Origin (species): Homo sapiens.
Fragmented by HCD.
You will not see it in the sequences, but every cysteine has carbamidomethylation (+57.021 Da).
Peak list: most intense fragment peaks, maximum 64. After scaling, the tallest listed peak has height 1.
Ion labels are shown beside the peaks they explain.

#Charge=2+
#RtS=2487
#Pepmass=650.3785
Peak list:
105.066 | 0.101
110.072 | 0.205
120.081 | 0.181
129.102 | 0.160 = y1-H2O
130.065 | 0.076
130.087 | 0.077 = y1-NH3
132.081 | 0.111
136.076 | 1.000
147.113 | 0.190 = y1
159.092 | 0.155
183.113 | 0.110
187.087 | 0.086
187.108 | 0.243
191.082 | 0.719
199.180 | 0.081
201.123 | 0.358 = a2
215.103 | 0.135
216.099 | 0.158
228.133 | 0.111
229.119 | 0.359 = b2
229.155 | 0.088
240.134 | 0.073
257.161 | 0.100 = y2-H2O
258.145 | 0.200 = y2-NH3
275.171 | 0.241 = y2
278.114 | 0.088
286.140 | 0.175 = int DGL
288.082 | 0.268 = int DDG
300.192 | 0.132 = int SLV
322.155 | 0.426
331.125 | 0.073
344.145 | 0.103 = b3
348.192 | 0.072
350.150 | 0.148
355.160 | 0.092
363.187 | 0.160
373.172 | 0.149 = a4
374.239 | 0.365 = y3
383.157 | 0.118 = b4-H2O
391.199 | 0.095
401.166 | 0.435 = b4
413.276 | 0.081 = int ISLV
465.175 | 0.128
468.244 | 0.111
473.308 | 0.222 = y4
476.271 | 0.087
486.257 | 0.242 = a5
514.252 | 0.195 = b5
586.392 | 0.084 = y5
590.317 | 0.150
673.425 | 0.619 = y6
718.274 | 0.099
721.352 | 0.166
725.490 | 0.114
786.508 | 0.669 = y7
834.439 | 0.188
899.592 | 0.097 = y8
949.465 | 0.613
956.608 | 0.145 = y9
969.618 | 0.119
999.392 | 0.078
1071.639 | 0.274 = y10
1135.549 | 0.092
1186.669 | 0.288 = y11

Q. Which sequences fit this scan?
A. IDDGLISLVVQK
How sure: 0.99
Alternative assignments: none

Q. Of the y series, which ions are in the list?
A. y1, y2, y3, y4, y5, y6, y7, y8, y9, y10 and y11.

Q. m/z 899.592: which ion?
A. m/z 899.592 represents y8, namely the last 8 residues (LISLVVQK), charge 1+.